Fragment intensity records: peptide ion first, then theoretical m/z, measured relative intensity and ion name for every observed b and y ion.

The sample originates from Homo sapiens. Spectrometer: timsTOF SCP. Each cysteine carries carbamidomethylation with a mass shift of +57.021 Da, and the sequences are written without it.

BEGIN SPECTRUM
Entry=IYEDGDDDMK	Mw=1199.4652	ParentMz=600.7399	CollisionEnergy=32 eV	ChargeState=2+
mz | Abundance | annotation
:--- | :--- | :---
277.155 | 415 | b2
278.153 | 330 | y2
393.180 | 303 | y3
406.197 | 816 | b3
508.207 | 558 | y4
521.224 | 401 | b4
623.234 | 424 | y5
680.256 | 419 | y6
693.273 | 294 | b6
795.283 | 49 | y7
923.326 | 330 | b8
924.325 | 999 | y8
1087.388 | 241 | y9
END SPECTRUM

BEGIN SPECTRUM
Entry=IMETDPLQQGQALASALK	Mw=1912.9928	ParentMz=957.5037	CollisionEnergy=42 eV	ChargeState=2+
mz | Abundance | annotation
:--- | :--- | :---
260.197 | 702 | y2
475.222 | 520 | b4
489.303 | 603 | y5
590.249 | 859 | b5
673.424 | 512 | y7
800.386 | 999 | b7
801.483 | 149 | y8
858.504 | 272 | y9
1324.758 | 347 | y13
END SPECTRUM

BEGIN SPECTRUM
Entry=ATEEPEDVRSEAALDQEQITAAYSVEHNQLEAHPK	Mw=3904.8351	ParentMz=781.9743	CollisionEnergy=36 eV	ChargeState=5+
mz | Abundance | annotation
:--- | :--- | :---
244.166 | 449 | y2
302.135 | 289 | b3
381.224 | 234 | y3
431.177 | 848 | b4
452.262 | 234 | y4
528.230 | 257 | b5
537.278 | 596 | y9++
581.304 | 238 | y5
622.276 | 564 | b11++
651.333 | 591 | y11++
657.273 | 435 | b6
693.313 | 183 | b13++
694.388 | 490 | y6
694.849 | 582 | y12++
749.855 | 312 | b14++
772.300 | 179 | b7
776.381 | 907 | y13++
807.368 | 472 | b15++
811.900 | 669 | y14++
822.447 | 486 | y7
847.418 | 578 | y15++
871.368 | 536 | b8
871.397 | 609 | b16++
897.942 | 962 | y16++
935.919 | 999 | b17++
936.490 | 298 | y8
954.484 | 408 | y17++
999.948 | 348 | b18++
1018.513 | 582 | y18++
1027.469 | 270 | b9
1056.490 | 596 | b19++
1073.549 | 353 | y9
1083.035 | 477 | y19++
1243.544 | 50 | b11
END SPECTRUM

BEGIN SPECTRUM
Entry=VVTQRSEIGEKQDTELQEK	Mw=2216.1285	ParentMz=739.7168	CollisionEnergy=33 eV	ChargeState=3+
mz | Abundance | annotation
:--- | :--- | :---
404.214 | 589 | y3
495.741 | 809 | y8++
559.788 | 789 | y9++
584.352 | 430 | b5
652.820 | 819 | y11++
735.881 | 999 | b13++
800.426 | 869 | b7
850.926 | 999 | b15++
862.415 | 529 | y7
907.468 | 789 | b16++
1099.574 | 430 | b10
END SPECTRUM

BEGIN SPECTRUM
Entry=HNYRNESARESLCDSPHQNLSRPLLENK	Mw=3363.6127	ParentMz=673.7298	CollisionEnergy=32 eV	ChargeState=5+
mz | Abundance | annotation
:--- | :--- | :---
261.156 | 586 | y2
503.282 | 421 | y4
713.419 | 759 | y6
724.902 | 841 | y12++
773.428 | 999 | y13++
814.359 | 871 | b6
910.392 | 683 | b15++
END SPECTRUM

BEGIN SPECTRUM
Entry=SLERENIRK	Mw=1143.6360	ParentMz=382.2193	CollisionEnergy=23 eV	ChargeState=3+
mz | Abundance | annotation
:--- | :--- | :---
303.214 | 122 | y2
308.158 | 46 | b5++
408.246 | 334 | y6++
416.298 | 77 | y3
472.767 | 999 | y7++
486.267 | 24 | b4
499.773 | 81 | b8++
529.309 | 188 | y8++
530.341 | 92 | y4
615.310 | 62 | b5
659.383 | 43 | y5
729.353 | 52 | b6
END SPECTRUM

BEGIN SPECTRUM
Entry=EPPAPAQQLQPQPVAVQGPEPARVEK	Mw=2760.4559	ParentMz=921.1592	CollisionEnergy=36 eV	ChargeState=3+
mz | Abundance | annotation
:--- | :--- | :---
324.155 | 999 | b3
491.769 | 641 | y9++
555.799 | 723 | y10++
640.852 | 455 | y12++
699.415 | 572 | y6
738.912 | 737 | y14++
851.468 | 586 | y16++
915.497 | 806 | y17++
932.484 | 951 | b9
972.039 | 400 | y18++
1036.068 | 434 | y19++
1060.542 | 854 | b10
1268.188 | 696 | y24++
1280.696 | 393 | y12
END SPECTRUM

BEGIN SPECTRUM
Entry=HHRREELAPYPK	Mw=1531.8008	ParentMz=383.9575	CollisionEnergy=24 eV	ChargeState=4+
mz | Abundance | annotation
:--- | :--- | :---
244.166 | 386 | y2
407.229 | 894 | y3
423.210 | 642 | b6++
479.752 | 999 | b7++
504.282 | 730 | y4
515.271 | 567 | b8++
563.797 | 619 | b9++
587.327 | 380 | b4
845.413 | 508 | b6
END SPECTRUM

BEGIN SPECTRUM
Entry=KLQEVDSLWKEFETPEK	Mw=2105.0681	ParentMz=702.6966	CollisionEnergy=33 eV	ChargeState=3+
mz | Abundance | annotation
:--- | :--- | :---
370.245 | 300 | b3
373.208 | 728 | y3
474.256 | 342 | y4
499.287 | 428 | b4
598.356 | 542 | b5
603.298 | 557 | y5
653.838 | 592 | y10++
678.862 | 999 | b11++
697.354 | 742 | y11++
713.383 | 863 | b6
750.367 | 578 | y6
800.415 | 599 | b7
804.401 | 778 | y13++
867.441 | 571 | b14++
868.923 | 514 | y14++
879.409 | 564 | y7
913.499 | 578 | b8
932.952 | 678 | y15++
980.489 | 64 | b16++
989.494 | 735 | y16++
1007.504 | 314 | y8
1099.578 | 285 | b9
END SPECTRUM

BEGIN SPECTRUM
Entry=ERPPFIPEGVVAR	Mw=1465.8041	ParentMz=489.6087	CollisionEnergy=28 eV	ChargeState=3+
mz | Abundance | annotation
:--- | :--- | :---
286.151 | 431 | b2
345.224 | 387 | y3
364.208 | 717 | y7++
370.708 | 459 | b6++
383.204 | 370 | b3
419.235 | 556 | b7++
501.314 | 584 | y5
627.325 | 999 | b5
630.357 | 769 | y6
727.410 | 644 | y7
740.409 | 435 | b6
840.494 | 161 | y8
966.504 | 230 | b8
END SPECTRUM

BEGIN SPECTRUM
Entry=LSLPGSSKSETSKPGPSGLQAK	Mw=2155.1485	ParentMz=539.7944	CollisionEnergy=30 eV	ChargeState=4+
mz | Abundance | annotation
:--- | :--- | :---
230.150 | 999 | y4++
346.208 | 657 | y3
427.740 | 604 | y9++
516.314 | 507 | y5
535.304 | 507 | y11++
544.285 | 369 | b11++
585.828 | 395 | y12++
603.346 | 315 | y6
693.865 | 385 | y14++
700.375 | 256 | b14++
700.399 | 320 | y7
757.420 | 470 | y8
757.912 | 342 | y15++
801.428 | 203 | y16++
844.944 | 604 | y17++
854.473 | 443 | y9
857.473 | 358 | b9
873.455 | 369 | y18++
921.981 | 892 | y19++
END SPECTRUM

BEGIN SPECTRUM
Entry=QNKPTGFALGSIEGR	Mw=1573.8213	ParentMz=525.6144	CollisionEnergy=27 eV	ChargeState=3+
mz | Abundance | annotation
:--- | :--- | :---
361.183 | 439 | y3
366.206 | 194 | y7++
387.201 | 339 | b7++
474.267 | 416 | y4
561.299 | 552 | y5
618.321 | 999 | y6
731.405 | 529 | y7
844.431 | 249 | b8
END SPECTRUM